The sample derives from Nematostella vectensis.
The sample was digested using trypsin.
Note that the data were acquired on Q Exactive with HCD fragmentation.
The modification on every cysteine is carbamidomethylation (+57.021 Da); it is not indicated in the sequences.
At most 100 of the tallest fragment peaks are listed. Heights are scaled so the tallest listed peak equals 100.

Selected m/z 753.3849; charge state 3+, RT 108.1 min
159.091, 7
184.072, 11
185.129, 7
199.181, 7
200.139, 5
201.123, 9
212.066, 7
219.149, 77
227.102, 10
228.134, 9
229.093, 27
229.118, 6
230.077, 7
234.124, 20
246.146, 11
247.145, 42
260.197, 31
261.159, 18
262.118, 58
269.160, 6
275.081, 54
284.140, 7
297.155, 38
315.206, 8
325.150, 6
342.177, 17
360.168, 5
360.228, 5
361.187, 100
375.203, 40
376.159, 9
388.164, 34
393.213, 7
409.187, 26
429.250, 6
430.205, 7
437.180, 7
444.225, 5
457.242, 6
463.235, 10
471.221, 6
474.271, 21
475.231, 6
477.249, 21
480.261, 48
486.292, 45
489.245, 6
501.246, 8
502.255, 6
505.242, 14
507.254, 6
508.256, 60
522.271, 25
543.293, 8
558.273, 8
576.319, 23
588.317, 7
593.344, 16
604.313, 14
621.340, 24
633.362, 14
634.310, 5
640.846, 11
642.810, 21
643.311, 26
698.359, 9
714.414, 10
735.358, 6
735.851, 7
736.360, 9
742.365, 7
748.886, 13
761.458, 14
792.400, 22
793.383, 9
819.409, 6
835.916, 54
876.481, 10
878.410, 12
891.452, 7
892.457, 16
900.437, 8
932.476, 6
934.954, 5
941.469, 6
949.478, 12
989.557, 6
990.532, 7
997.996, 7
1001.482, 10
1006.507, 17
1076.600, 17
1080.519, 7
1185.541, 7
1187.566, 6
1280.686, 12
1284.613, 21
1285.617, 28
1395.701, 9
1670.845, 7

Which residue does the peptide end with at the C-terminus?
Lysine, written K.

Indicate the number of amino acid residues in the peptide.
The peptide is 20 residues long.

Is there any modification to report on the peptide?
No reportable modification.

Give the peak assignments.
y2 +IK	260.197
y4 +PE	486.292
y5 +F	633.362
y6 +K	761.458
y7 +D	876.481
y8 +L	989.557
y9 +S	1076.600
y11 +GF	1280.686
y11++	640.846
y12 +D	1395.701
y12++	698.359
y13++ +T	748.886
y14++ +S	792.400
y15 +S	1670.845
y15++	835.916
y16++ +L	892.457
y17++ +N	949.478
y18++ +N	1006.507
b2 +VF	247.145
b3 +N	361.187
b4 +N	475.231
b5 +L	588.317
y18-NH3++	997.996
b16-NH3++	878.410
a2	219.149
int. NNL	342.177
int. FNN	376.159
int. FNNL	489.245

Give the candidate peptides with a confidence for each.
1. VFNNLSSTDGFSLDKFPEIK (prob. 0.99)

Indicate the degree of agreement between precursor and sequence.
By calculation the m/z is 753.3828, which means an error of +2.7 ppm.